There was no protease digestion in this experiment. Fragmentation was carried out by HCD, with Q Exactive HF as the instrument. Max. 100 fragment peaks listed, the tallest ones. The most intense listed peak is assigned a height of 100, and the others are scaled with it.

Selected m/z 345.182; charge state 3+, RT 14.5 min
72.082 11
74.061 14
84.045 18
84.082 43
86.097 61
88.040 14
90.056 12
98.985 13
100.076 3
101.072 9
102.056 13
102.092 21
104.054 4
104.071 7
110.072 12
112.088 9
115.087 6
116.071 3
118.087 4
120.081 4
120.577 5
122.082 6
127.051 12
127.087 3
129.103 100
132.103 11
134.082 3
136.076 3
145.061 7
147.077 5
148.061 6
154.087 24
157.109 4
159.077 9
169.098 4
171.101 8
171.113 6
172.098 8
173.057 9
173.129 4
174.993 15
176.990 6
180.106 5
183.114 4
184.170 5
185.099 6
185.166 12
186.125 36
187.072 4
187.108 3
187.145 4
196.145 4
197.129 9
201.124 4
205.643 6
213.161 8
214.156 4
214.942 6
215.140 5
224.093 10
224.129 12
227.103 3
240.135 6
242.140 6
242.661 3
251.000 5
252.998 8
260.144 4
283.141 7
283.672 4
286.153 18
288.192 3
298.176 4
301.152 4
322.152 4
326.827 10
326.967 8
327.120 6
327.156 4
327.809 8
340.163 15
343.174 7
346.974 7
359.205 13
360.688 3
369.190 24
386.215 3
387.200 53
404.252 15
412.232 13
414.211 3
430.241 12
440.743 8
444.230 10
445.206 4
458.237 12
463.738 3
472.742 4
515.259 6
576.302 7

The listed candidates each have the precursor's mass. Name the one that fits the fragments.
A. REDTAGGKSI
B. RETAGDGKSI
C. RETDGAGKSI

B - RETAGDGKSI.

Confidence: 99%
Annotated peaks:
  74.06 immonium T
  84.05 immonium E-18
  84.08 immonium K-17
  86.10 immonium L/I
  88.04 immonium D
  102.06 immonium E
  112.09 immonium R-17
  132.10 y1
  185.10 b3-18^2
  201.12 y2-18
  260.14 y5^2
  286.15 b2
  301.15 internal DGK
  359.21 a3
  369.19 b3-18
  387.20 b3
  404.25 y4
  430.24 a4
  458.24 b4
  515.26 b5
  576.30 y6